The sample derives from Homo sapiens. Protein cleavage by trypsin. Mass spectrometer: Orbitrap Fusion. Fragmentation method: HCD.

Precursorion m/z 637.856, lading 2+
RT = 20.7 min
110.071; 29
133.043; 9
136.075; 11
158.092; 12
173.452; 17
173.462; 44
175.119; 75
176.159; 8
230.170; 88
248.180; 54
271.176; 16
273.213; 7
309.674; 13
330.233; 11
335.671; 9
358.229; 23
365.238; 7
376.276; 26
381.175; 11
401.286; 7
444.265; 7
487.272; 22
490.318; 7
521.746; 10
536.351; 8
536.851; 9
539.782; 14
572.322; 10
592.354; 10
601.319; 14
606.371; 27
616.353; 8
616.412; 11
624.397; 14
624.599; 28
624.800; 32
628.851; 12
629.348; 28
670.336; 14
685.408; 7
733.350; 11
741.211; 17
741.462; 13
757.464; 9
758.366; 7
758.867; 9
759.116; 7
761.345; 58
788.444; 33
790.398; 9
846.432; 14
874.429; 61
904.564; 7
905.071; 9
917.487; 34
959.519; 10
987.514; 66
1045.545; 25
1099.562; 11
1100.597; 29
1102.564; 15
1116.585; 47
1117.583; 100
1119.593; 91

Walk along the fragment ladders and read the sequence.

Precursor at m/z 637.856 and 2+, hence neutral mass 1273.697 Da.

Starting from water plus a proton (19.018), the y series reads from the C-terminus:
y1 175.119: +156.101 = R
y3 401.286: +226.167 = maybe L/I + L/I
y 788.444: +387.158 = a stretch that the mass alone does not identify
y 917.487: +129.043 = E
Step from the last y ion to MH+: 357.22 = Q with the terminal +229.16

Reading from the N-terminal end, the b series starts at a proton (1.007):
b1 358.229: +357.222 = Q with the terminal +229.16
b2 487.272: +129.043 = E
b3 601.319: +114.047 = N
b4 761.345: +160.026 = C(+57.02)
b5 874.429: +113.084 = L/I
b6 987.514: +113.085 = L/I
b7 1100.597: +113.083 = L/I
How far from the last b ion to MH+ minus water? 156.10 = R

Answer: the peptide is (+229.16)-QENC(+57.02)ILLR, with calculated mass 1273.702 Da. Note that the steps do not separate L from I.

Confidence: confident
What each peak is: 175.119: y1, 401.286: y3, 788.444: y6, 917.487: y7, 358.229: b1, 487.272: b2, 601.319: b3, 761.345: b4, 874.429: b5, 987.514: b6, 1100.597: b7, 158.092: y1-NH3, 271.176: y2-NH3, 330.233: a1, 733.350: a4, 846.432: a5, 959.519: a6, 628.851: precursor-H2O²⁺, 629.348: precursor-NH3²⁺, 133.043: imm C(cam), 230.170: cleaved tag